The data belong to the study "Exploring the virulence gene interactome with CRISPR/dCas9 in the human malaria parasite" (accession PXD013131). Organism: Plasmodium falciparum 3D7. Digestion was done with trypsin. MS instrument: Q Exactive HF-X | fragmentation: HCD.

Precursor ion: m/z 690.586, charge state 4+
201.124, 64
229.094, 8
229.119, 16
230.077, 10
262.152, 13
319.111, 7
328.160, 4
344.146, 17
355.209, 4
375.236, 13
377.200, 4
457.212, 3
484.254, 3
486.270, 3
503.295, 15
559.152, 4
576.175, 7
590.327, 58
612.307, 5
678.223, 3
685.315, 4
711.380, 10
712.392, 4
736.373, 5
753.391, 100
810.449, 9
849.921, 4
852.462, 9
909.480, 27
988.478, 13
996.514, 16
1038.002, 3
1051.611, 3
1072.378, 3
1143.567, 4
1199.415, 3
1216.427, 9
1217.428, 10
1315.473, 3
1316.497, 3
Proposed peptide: DLDINNVNYEEEMEKIVVQEAHK
Confidence: 0.99
Runners-up: none found
Intensity explained: 31% | Bonds covered: 10 of 22 | Species: Plasmodium falciparum | Neutral mass: 2758.315 Da | Stretches of unproven order: D1-L2, I4-N6, N8-Y9, E10-I16, A21-K23
Explained peaks:
- 355.21: y(3)
- 484.25: y(4)
- 612.31: y(5)
- 711.38: y(6)
- 810.45: y(7)
- 849.92: y(14)^2+
- 988.48: y(16)^2+
- 1038.00: y(17)^2+
- 229.12: b(2)
- 344.15: b(3)
- 685.32: b(6)
- 201.12: a(2)
- 328.16: internal NNV